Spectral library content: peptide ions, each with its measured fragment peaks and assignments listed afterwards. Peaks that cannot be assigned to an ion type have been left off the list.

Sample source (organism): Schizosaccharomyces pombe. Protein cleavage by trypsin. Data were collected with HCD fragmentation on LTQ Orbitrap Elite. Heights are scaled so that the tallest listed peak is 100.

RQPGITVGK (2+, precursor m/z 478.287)
129.102 21 [y1-H2O]
130.086 9 [y1-NH3]
147.113 34 [y1]
186.124 19 [y2-H2O]
187.108 2 [y2-NH3]
204.134 100 [y2]
285.167 12 [b2]
303.202 28 [y3]
318.185 9 [b6-H2O^2]
327.189 13 [b6^2]
367.719 8 [b7-H2O^2]
396.227 2 [b8-H2O^2]
404.250 16 [y4]
439.241 4 [b4]
469.285 12 [parent-H2O^2]
524.329 5 [a5]
552.323 27 [b5]
625.376 3 [a6]
635.361 16 [b6-H2O]
653.372 53 [b6]
671.408 18 [y7]
724.446 28 [a7]
752.440 70 [b7]
782.436 4 [y8-NH3]
792.443 2 [b8-NH3]
809.461 39 [b8]
Confidence: almost certain, 99%

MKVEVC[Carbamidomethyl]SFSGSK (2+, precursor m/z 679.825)
129.102 80 [y1-H2O]
130.086 1 [y1-NH3]
147.112 4 [y1]
229.118 2 [VE internal]
234.145 3 [y2]
243.116 5 [b2-NH3]
260.143 51 [b2]
291.166 5 [y3]
328.187 2 [VEV internal]
341.200 6 [b3-H2O]
357.213 1 [KVE internal]
359.211 30 [b3]
378.199 6 [y4]
460.260 2 [a4]
470.242 2 [b4-H2O]
488.254 10 [b4]
525.268 4 [y5]
550.260 2 [y10^2]
559.327 2 [a5]
569.317 1 [b5-H2O]
587.321 10 [b5]
605.305 1 [y11-H2O^2]
605.794 1 [y11-NH3^2]
612.297 9 [y6]
614.305 34 [y11^2]
670.825 8 [parent-H2O^2]
747.348 3 [b6]
772.329 31 [y7]
871.397 29 [y8]
981.441 2 [b8]
982.437 3 [y9-H2O]
983.420 1 [y9-NH3]
1000.439 66 [y9]
1068.478 2 [b9]
1081.488 2 [y10-H2O]
1099.507 100 [y10]
1125.502 1 [b10]
1212.543 4 [b11]
1227.597 5 [y11]
Confidence: almost certain, 99%

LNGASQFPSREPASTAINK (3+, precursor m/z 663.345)
129.103 7 [y1-H2O]
147.113 4 [y1]
200.140 6 [a2]
211.106 9 [b2-NH3]
216.100 4 [SQ internal]
228.134 26 [b2]
243.110 4 [NGA internal]
261.158 8 [y2]
285.155 13 [b3]
338.183 4 [b4-H2O]
339.169 5 [b4-NH3]
356.196 5 [b4]
633.359 4 [y6]
635.840 46 [y12^2]
657.341 19 [parent-H2O^3]
709.375 28 [y13^2]
773.403 13 [y14^2]
799.386 5 [b16-NH3^2]
801.447 8 [y8]
808.404 7 [y15-NH3^2]
816.921 47 [y15^2]
852.448 12 [y16^2]
880.948 100 [y17^2]
929.465 9 [y18-NH3^2]
937.971 38 [y18^2]
Confidence: almost certain, 99%

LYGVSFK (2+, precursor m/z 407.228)
120.080 2 [Imm-F]
129.102 3 [y1-H2O]
130.085 2 [y1-NH3]
136.075 33 [Imm-Y]
147.113 5 [y1]
244.129 2 [GVS internal]
249.159 56 [a2]
277.154 11 [b2]
294.180 6 [y2]
334.176 2 [b3]
350.686 3 [y6^2]
363.204 2 [y3-H2O]
381.212 12 [y3]
480.283 3 [y4]
502.268 2 [b5-H2O]
537.302 100 [y5]
700.365 68 [y6]
Confidence: almost certain, 99%

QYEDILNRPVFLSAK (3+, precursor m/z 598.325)
129.103 2 [y1-H2O]
130.086 1 [y1-NH3]
136.075 3 [Imm-Y]
147.113 4 [y1]
201.125 2 [y2-NH3]
218.149 3 [y2]
245.078 2 [ED internal]
264.134 7 [a2]
275.102 7 [b2-NH3]
292.130 4 [b2]
305.182 3 [y3]
381.232 1 [y7^2]
384.235 1 [LNR internal]
403.163 1 [b3-H2O]
404.146 4 [b3-NH3]
459.279 3 [y8^2]
516.302 14 [y9^2]
518.187 2 [b4-H2O]
519.173 10 [b4-NH3]
564.333 1 [y10-NH3^2]
572.845 35 [y10^2]
592.320 100 [parent-H2O^3]
629.387 14 [y11^2]
632.259 2 [b5-NH3]
679.345 1 [b11-H2O^2]
686.900 29 [y12^2]
742.418 6 [y13-H2O^2]
751.421 31 [y13^2]
761.451 4 [y7]
779.400 3 [b13-H2O^2]
814.917 2 [b14-H2O^2]
832.956 7 [y14^2]
Confidence: almost certain, 99%